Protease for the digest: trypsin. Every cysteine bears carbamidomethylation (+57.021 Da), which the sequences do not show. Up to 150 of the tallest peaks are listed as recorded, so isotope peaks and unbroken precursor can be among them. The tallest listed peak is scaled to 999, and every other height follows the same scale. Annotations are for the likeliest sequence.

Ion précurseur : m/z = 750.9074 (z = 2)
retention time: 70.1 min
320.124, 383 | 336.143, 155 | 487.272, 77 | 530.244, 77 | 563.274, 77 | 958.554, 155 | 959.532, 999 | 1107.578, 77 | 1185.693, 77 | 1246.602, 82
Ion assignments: 959.532 = b7
Rank 1: IWELNRFQPIGK (60%)
Measured neutral mass: 1499.800 Da